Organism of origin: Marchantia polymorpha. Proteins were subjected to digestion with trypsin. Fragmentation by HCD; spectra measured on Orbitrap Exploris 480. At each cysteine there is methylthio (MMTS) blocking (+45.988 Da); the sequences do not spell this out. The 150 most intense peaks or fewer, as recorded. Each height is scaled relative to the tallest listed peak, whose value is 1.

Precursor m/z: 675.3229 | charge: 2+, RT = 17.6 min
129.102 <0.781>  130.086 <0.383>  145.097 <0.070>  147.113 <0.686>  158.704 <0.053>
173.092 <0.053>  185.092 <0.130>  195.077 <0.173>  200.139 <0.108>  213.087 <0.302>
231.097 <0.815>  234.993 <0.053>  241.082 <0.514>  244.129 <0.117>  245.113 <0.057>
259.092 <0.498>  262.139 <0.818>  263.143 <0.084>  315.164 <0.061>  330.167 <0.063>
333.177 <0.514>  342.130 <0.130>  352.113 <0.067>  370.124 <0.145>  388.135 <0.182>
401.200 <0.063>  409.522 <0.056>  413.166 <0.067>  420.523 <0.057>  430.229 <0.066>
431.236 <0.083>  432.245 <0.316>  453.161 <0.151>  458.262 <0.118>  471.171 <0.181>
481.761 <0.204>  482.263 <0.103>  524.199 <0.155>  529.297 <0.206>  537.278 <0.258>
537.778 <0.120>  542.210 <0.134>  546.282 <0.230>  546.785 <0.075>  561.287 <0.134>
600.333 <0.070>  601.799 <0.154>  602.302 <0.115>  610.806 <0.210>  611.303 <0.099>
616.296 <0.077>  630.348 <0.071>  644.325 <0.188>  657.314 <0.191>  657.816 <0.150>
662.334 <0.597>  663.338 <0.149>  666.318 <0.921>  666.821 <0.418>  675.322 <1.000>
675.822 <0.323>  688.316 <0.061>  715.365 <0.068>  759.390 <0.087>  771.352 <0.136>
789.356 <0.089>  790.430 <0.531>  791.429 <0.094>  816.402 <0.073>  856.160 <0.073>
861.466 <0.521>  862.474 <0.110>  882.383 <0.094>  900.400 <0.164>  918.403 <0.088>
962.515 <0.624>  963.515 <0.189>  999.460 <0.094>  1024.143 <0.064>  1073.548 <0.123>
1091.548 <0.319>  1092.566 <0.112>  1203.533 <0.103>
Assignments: y1 147.11; y2 262.14; y3 333.18; y4 432.25; y5 561.29; y6 662.33; y7 790.43; y8 861.47; y8++ 431.24; y9 962.52; y9++ 481.76; y10 1091.55; y10++ 546.28; y11++ 610.81; b2 259.09; b3 388.14; b6 688.32; b7 789.36; b8 918.40; b11 1203.53; y1-H2O 129.10; y1-NH3 130.09; y2-H2O 244.13; y2-NH3 245.11; y3-H2O 315.16; y6-H2O 644.33; y10-H2O 1073.55; y10-H2O++ 537.28; y11-H2O++ 601.80; b2-H2O 241.08; b3-H2O 370.12; b4-H2O 471.17; b5-H2O 542.21; b7-H2O 771.35; b8-H2O 900.40; b9-H2O 999.46; a2 231.10; precursor-H2O++ 666.32; precursor++ 675.32; internal TA-CO 145.10; internal TA 173.09; internal AK 200.14; internal TEV 330.17; internal TEVA 401.20; internal ETAK 430.23; internal KTEV 458.26; y2 M+1 263.14; y9++ M+1 482.26; y10-H2O++ M+1 537.78; y10++ M+1 546.79; y11-H2O++ M+1 602.30; y11++ M+1 611.30; y6 M+1 663.34; precursor-H2O++ M+1 666.82; precursor++ M+1 675.82; y7 M+1 791.43; y8 M+1 862.47; y9 M+1 963.52
Best match: EEETAKTEVADK
Certainty: firm, 99%
Alternatives: none found
Molecular formula: C55H92N14O25
Error: -3.4 ppm
Explained intensity: 85%
Bonds covered: 11 of 11
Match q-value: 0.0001